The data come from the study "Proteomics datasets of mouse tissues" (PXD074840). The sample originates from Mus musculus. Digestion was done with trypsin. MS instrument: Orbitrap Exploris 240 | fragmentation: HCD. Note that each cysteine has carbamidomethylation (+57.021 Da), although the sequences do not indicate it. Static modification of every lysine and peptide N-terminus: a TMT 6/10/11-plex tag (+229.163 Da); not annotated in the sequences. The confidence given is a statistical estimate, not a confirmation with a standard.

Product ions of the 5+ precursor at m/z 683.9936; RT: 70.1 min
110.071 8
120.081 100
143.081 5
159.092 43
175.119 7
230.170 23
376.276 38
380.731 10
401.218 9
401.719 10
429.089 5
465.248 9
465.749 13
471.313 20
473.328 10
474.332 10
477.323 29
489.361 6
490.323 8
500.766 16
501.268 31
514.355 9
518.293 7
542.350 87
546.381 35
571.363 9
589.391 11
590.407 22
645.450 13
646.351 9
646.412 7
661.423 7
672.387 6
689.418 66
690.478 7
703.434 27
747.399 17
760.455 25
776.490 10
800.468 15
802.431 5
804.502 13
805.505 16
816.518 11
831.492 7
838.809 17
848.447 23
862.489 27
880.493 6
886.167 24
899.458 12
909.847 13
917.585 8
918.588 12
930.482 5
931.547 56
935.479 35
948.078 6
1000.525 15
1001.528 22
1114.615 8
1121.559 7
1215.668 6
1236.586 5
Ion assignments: 376.276 y1 | 489.361 y2 | 546.381 y3 | 645.450 y4 | 776.490 y5 | 800.468 y14^3 | 838.809 y15^3 | 862.489 y16^3 | 886.167 y17^3 | 909.847 y18^3 | 471.313 b3 | 542.350 b4 | 689.418 b5 | 760.455 b6 | 831.492 b7 | 514.355 a4 | 661.423 a5 | 143.081 internal AA | 401.218 internal MVGL | 110.071 H immonium | 120.081 F immonium | 230.170 tag ion
Putative peptide: AIGAFAAADSFDHKKFFQMVGLK (99%)
Mods: only the fixed ones | Error: +0.5 ppm | From protein: Parvalbumin alpha (Pvalb, P32848) | Observed mass: 3414.932 Da
Another precursor seems to contribute: LFVGGLDWSTTQETLR, charge 3, m/z 684.70; its peaks: 175.119 y1 | 490.323 b2 | 518.293 y4 | 589.391 b3 | 646.351 y5 | 646.412 b4 | 703.434 b5 | 747.399 y6 | 816.518 b6 | 848.447 y7 | 931.547 b7 | 935.479 y8 | 1121.559 y9 | 1236.586 y10